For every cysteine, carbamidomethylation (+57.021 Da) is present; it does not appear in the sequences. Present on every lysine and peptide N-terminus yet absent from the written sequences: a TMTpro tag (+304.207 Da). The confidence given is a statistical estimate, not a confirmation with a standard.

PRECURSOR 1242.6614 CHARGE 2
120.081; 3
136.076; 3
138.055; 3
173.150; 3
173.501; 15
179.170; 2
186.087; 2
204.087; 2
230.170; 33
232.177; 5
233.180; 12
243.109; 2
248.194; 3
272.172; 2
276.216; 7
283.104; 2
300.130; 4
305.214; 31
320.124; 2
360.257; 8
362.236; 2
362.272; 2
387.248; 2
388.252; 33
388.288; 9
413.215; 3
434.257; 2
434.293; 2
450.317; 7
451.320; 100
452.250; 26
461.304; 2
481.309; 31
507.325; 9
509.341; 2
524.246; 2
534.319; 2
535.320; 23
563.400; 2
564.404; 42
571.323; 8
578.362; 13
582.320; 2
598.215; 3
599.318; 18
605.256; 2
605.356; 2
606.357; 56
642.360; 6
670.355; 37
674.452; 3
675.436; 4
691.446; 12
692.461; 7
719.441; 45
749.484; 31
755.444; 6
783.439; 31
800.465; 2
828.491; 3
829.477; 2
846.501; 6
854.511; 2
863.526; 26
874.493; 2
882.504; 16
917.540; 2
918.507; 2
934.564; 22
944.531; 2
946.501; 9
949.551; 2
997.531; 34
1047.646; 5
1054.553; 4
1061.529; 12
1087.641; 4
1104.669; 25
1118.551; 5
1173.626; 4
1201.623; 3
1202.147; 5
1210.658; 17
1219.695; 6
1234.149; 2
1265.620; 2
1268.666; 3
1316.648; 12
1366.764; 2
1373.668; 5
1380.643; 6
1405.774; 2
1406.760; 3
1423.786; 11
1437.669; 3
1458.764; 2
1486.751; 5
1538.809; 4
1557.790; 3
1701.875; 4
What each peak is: 451.320: y1 +K, 564.404: y2 +I, 692.461: y3 +Q, 749.484: y4 +G, 863.526: y5 +N, 934.564: y6 +A, 1047.646: y7 +L, 1104.669: y8 +G, 1219.695: y9 +D, 1366.764: y10 +F, 1423.786: y11 +G, 1538.809: y12 +D, 1701.875: y13 +Y, 452.250: b1 +M[Oxidation], 599.318: b2 +F, 670.355: b3 +A, 783.439: b4 +I, 946.501: b5 +Y, 1061.529: b6 +D, 1118.551: b7 +G, 1265.620: b8 +F, 1380.643: b9 +D, 1437.669: b10 +G, 434.293: y1-NH3, 674.452: y3-H2O, 675.436: y3-NH3, 846.501: y5-NH3, 917.540: y6-NH3, 1087.641: y8-NH3, 1405.774: y11-H2O, 1406.760: y11-NH3, 535.320: b2-CH4SO, 606.357: b3-CH4SO, 719.441: b4-CH4SO, 882.504: b5-CH4SO, 997.531: b6-CH4SO, 1054.553: b7-CH4SO, 1201.623: b8-CH4SO, 1316.648: b9-CH4SO, 1373.668: b10-CH4SO, 1486.751: b11-CH4SO, 1557.790: b12-CH4SO, 571.323: a2, 642.360: a3, 755.444: a4, 918.507: a5, 1210.658: p-CH4SO++, 1234.149: p-NH3++, 186.087: int(AN), 243.109: int(ANG), 300.130: int(NGQ), 320.124: int(DGF), 413.215: int(NGQI), 120.081: F immonium, 136.076: Y immonium, 305.214: whole tag
Top hit: M[Oxidation]FAIYDGFDGLANGQIK (99%)
Theoretical neutral mass: 2483.3016 Da; Error: +2.7 ppm; Matched intensity: 74%; Bonds covered: 16 of 16; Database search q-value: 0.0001; Protein: ATP-dependent 6-phosphofructokinase, platelet type (Pfkp, P47860); Position in protein: 443-459; Precursor neutral mass: 2483.308 Da; Residues whose order the peaks leave open: none

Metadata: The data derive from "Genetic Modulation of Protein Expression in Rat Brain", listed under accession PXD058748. Source organism: Rattus norvegicus. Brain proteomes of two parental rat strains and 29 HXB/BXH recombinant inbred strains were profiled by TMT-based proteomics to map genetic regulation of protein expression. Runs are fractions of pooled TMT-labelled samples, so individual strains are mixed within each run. Sample details: material: whole brain. The digest was prepared with trypsin. Measured on Orbitrap Fusion (HCD).